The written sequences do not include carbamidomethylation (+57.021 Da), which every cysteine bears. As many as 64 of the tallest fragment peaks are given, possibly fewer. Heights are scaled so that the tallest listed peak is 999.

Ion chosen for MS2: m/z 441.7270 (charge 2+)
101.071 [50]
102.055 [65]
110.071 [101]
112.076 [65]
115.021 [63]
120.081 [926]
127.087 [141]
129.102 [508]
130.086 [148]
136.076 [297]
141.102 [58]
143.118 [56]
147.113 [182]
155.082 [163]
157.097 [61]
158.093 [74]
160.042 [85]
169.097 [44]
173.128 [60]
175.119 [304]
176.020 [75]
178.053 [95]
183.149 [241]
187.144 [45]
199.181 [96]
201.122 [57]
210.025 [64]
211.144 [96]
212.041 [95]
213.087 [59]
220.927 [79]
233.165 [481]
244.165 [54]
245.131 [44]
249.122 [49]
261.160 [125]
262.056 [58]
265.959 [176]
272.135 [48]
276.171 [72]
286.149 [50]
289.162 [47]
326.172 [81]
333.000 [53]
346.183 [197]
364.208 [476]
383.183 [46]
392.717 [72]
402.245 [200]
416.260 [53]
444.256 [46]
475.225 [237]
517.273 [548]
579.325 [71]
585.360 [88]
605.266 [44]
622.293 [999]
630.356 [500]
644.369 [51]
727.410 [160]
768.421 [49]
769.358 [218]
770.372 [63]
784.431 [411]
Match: LFFEGNR
Assignment confidence: 99%
Molecular formula: C41H59N11O11 | Mass error: -0.1 ppm | Measured neutral mass: 881.439 Da
Peak assignments: 102.055 [imm. E]; 120.081 [imm. F]; 158.093 [y1-NH3]; 175.119 [y1]; 233.165 [a2]; 261.160 [b2]; 272.135 [y2-NH3]; 289.162 [y2]; 346.183 [y3]; 475.225 [y4]; 605.266 [y5-NH3]; 622.293 [y5]; 769.358 [y6]

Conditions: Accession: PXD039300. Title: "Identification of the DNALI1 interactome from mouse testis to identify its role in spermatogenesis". Sample species: Mus musculus. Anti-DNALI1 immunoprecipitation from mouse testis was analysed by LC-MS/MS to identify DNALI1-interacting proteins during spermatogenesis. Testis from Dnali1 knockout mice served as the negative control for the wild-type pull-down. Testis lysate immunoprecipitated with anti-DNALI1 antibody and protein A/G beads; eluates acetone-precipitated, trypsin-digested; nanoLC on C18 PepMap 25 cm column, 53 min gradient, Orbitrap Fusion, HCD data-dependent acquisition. Recorded for this sample: material: testis; genotype: Dnali1 knockout; treatment: anti-DNALI1 immunoprecipitation; extract: anti-DNALI1 immunoprecipitate; method: Orbitrap Fusion HCD DDA. Peptides were produced with trypsin as the protease. Peaks come from MaxQuant's processed lists, in which most multiply charged fragments are given as 1+.